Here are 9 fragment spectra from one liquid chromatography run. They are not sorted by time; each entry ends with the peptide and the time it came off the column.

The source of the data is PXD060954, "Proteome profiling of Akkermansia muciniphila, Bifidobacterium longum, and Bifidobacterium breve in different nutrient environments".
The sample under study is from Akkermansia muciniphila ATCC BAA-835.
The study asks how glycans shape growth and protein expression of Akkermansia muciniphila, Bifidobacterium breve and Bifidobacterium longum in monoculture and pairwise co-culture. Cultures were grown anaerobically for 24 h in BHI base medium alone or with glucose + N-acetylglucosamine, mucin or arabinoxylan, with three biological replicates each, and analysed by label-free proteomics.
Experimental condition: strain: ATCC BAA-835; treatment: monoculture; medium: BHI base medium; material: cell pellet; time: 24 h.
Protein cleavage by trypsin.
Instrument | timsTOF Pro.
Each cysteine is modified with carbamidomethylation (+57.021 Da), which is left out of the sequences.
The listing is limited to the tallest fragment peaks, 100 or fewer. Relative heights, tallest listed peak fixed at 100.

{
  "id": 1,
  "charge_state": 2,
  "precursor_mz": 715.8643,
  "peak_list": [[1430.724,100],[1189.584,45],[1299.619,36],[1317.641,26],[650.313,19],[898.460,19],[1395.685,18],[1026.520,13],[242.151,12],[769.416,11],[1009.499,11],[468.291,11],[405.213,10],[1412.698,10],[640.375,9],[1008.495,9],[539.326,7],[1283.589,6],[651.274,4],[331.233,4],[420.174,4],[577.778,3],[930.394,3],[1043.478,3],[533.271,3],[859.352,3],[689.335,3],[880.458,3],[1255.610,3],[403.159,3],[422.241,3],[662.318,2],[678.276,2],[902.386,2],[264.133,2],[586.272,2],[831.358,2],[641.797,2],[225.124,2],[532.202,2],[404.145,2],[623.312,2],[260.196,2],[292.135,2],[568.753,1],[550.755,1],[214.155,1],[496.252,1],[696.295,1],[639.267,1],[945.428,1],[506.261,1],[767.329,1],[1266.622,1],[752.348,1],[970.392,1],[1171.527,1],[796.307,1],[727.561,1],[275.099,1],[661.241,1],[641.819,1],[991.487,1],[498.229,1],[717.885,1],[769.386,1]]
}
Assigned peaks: {"y2": 260.196, "y3": 331.233, "y4": 468.291, "y5": 539.326, "y6": 640.375, "y7": 769.416, "y8": 898.460, "y9": 1026.520, "y10": 1189.584, "y11": 1317.641, "b2": 242.151, "b3": 405.213, "b4": 533.271, "b5": 662.318, "b9^2": 550.755, "b10": 1171.527, "b10^2": 586.272, "y8-18": 880.458, "y9-17": 1009.499, "y11-18": 1299.619, "y11-18^2": 650.313, "b2-17": 225.124, "b8-18": 945.428, "a2": 214.155, "p": 1430.724}
Match: IQYQEETAHALK (0.99)
Retention time: 10.3 min

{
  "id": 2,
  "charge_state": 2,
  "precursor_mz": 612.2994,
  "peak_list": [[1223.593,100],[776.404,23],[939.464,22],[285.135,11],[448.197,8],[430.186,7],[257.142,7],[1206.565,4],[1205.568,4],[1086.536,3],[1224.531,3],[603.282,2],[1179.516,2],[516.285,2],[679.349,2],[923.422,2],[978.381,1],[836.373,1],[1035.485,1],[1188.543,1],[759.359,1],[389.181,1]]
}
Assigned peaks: {"y4": 516.285, "y5": 679.349, "y6": 776.404, "y7": 939.464, "y8": 1086.536, "b2": 285.135, "b3": 448.197, "b6": 836.373, "b3-18": 430.186, "a2": 257.142, "p": 1223.593, "int PYQ": 389.181}
Match: HFYPYQVNR (0.99)
Retention time: 11.4 min

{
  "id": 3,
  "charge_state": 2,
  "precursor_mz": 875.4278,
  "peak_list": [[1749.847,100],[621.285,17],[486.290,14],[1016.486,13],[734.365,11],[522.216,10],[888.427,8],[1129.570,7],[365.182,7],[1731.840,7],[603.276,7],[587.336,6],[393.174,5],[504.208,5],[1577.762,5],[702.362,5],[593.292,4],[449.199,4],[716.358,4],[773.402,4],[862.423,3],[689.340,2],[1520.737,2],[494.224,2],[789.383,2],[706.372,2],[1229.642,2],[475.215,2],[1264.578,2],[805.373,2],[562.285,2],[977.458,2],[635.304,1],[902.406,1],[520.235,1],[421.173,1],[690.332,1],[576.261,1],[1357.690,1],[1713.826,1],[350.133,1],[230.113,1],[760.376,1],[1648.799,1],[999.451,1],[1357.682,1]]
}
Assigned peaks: {"y4": 486.290, "y5": 587.336, "y6": 702.362, "y7": 773.402, "y8": 888.427, "y9": 1016.486, "y10": 1129.570, "y12": 1357.682, "y13": 1520.737, "y14": 1577.762, "y14^2": 789.383, "y15": 1648.799, "b3": 230.113, "b4": 393.174, "b5": 522.216, "b6": 621.285, "b7": 734.365, "b8": 862.423, "b9": 977.458, "b12": 1264.578, "y9-17": 999.451, "b5-18": 504.208, "b6-18": 603.276, "b7-18": 716.358, "a4": 365.182, "a5": 494.224, "a6": 593.292, "a7": 706.372, "p": 1749.847, "int GYE": 350.133, "int AGYE": 421.173, "int GYEV": 449.199}
Match: TAGYEVIQDADTPLEK (0.99)
Retention time: 16.5 min

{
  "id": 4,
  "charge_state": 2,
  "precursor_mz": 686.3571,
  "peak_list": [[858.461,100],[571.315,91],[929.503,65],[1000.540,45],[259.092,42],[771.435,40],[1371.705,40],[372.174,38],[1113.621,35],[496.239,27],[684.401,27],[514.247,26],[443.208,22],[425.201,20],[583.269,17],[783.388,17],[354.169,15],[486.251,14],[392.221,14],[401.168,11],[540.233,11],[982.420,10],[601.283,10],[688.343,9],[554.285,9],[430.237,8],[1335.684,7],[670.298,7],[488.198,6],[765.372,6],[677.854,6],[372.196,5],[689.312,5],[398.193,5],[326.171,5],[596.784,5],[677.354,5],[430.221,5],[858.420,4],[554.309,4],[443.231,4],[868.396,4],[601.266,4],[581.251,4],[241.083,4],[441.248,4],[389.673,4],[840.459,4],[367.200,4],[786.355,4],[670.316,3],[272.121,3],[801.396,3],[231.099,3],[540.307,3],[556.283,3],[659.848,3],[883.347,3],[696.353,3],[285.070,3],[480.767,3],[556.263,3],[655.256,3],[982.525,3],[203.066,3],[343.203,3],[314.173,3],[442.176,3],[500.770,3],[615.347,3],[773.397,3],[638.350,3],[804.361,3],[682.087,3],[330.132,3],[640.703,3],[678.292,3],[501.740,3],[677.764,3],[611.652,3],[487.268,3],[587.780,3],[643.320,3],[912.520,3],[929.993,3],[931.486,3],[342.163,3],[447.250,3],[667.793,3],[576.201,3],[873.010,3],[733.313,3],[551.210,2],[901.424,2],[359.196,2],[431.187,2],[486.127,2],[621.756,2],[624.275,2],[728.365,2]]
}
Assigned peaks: {"y5": 571.315, "y6": 684.401, "y7": 771.435, "y8": 858.461, "y9": 929.503, "y10": 1000.540, "y10^2": 500.770, "y11": 1113.621, "b2": 259.092, "b3": 372.174, "b4": 443.208, "b5": 514.247, "b6": 601.283, "b8": 801.396, "y5-17": 554.285, "y8-18": 840.459, "y10-18": 982.525, "b2-18": 241.083, "b3-18": 354.169, "b4-18": 425.201, "b5-18": 496.239, "b6-18": 583.269, "b7-18": 670.298, "b8-18": 783.388, "a2": 231.099, "a5": 486.251, "a8": 773.397, "p-18^2": 677.354, "p-17^2": 677.854, "p": 1371.705}
Match: EEIAASSLPEAVR (0.99)
Retention time: 15.3 min

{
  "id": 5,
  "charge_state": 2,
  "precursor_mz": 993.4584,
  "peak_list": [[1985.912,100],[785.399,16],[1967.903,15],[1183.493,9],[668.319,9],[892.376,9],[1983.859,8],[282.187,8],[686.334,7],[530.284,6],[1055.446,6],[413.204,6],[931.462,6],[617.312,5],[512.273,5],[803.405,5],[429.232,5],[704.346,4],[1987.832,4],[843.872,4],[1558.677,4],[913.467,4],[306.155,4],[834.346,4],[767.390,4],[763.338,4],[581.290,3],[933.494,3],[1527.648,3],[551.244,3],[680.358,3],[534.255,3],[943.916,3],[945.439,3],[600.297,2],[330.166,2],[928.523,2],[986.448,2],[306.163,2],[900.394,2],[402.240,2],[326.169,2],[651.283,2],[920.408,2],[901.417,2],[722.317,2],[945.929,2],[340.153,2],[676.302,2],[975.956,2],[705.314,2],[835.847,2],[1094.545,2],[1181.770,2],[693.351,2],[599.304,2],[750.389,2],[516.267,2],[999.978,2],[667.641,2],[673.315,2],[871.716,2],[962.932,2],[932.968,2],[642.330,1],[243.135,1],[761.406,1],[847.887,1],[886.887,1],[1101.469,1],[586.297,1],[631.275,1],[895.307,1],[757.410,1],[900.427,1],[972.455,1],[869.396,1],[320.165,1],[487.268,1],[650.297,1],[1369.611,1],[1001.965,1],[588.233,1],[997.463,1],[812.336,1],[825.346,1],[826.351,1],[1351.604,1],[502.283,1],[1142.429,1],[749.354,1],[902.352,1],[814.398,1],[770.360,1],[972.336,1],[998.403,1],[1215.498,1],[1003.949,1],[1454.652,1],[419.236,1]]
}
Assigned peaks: {"y2": 306.163, "y3": 419.236, "y6": 763.338, "y7": 892.376, "y8": 1055.446, "y9": 1183.493, "y11": 1369.611, "y14^2": 843.872, "y15^2": 900.394, "y16^2": 943.916, "b4": 429.232, "b5": 530.284, "b6": 617.312, "b7": 704.346, "b8": 803.405, "b9": 931.462, "b10": 1094.545, "y4-18": 516.267, "y5-18": 631.275, "y11-18": 1351.604, "y11-18^2": 676.302, "b3-18": 282.187, "b5-18": 512.273, "b6-18": 599.304, "b7-18": 686.334, "b8-18": 785.399, "b9-18": 913.467, "a5": 502.283, "p": 1985.912, "int SIE": 330.166}
Match: VSIETSSVQYENDDLMR (0.99)
Retention time: 16.4 min

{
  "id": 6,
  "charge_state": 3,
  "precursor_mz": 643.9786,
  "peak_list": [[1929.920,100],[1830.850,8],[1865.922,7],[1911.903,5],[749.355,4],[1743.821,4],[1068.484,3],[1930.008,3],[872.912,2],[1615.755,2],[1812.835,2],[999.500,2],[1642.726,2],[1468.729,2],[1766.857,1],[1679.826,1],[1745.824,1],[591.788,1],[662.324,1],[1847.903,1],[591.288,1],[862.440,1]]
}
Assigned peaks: {"y5": 662.324, "y6": 749.355, "y7": 862.440, "y8": 999.500, "y12": 1468.729, "y13": 1615.755, "y14": 1743.821, "y15": 1830.850, "b9": 1068.484, "b10^2": 591.288, "b14": 1642.726, "y14-64": 1679.826, "y15-64": 1766.857, "y15-18": 1812.835, "p": 1929.920, "b10^2 iso1": 591.788}
Match: VSQM(+15.99)TRPDHISNMEIR (0.99)
Retention time: 10.7 min

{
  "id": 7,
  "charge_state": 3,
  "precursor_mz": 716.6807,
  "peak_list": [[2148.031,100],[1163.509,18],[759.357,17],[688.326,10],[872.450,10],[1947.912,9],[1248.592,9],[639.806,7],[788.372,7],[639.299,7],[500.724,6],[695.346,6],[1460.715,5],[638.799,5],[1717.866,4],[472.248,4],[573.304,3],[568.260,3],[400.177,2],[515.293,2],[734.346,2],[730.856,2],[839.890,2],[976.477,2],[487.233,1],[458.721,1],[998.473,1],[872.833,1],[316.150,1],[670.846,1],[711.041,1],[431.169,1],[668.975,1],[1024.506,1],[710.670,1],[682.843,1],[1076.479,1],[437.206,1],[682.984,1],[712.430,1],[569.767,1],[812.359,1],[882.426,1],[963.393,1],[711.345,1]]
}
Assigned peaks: {"y4": 472.248, "y5": 573.304, "y6": 688.326, "y7": 759.357, "y8": 872.450, "y14": 1717.866, "y16": 1947.912, "b3": 316.150, "b6": 734.346, "b8^2": 500.724, "b9": 1163.509, "b10^2": 638.799, "b11^2": 695.346, "b12": 1460.715, "b12^2": 730.856, "b13^2": 788.372, "p-18^3": 710.670, "p": 2148.031, "b10^2 iso1": 639.299, "b10^2 iso2": 639.806}
Match: TVDDFRHEYIIADTPEAR (0.99)
Retention time: 15.0 min

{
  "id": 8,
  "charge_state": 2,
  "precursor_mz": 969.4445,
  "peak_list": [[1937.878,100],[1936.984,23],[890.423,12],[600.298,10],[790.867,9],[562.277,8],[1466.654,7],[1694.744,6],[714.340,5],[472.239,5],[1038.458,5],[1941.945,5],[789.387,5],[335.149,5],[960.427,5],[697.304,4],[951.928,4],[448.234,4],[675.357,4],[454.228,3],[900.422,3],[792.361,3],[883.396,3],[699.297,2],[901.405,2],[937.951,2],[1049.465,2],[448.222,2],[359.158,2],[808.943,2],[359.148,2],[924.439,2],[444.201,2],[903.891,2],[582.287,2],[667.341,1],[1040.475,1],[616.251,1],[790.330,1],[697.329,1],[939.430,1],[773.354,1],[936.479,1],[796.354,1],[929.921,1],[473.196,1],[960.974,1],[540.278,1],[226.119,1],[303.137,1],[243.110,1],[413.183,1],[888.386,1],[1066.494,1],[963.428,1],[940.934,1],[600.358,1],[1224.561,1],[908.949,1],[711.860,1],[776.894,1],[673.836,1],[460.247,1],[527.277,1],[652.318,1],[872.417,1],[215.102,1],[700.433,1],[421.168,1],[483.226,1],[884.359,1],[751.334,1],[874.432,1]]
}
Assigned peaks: {"y2": 335.149, "y3": 448.234, "y4": 562.277, "y5": 675.357, "y8": 1038.458, "y9": 1224.561, "y11": 1466.654, "y13": 1694.744, "y15^2": 940.934, "b4": 359.158, "b5": 472.239, "b6": 600.298, "b7": 714.340, "b8": 900.422, "y6-17": 773.354, "b3-18": 226.119, "b5-18": 454.228, "b6-18": 582.287, "b7-17": 697.304, "b8-17": 883.396, "p-18^2": 960.427, "p": 1937.878}
Match: GSVDIQNWM(+15.99)TDLNLCR (0.99)
Retention time: 20.2 min

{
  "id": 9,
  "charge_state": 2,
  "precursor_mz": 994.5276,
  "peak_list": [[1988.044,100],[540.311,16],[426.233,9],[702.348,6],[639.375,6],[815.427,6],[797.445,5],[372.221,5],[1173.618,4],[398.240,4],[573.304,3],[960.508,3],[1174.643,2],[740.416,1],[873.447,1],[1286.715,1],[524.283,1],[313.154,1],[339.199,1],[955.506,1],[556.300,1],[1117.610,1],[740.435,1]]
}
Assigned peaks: {"y3": 372.221, "y5": 540.311, "y6": 639.375, "y7": 740.435, "y8": 797.445, "y9": 960.508, "y12": 1173.618, "y13": 1286.715, "b4": 313.154, "b5": 426.233, "b6": 573.304, "b7": 702.348, "b8": 815.427, "a5": 398.240, "p": 1988.044, "int PAGI": 339.199}
Match: SPAGIFELGGVYGTVPAPQK (0.99)
Retention time: 22.1 min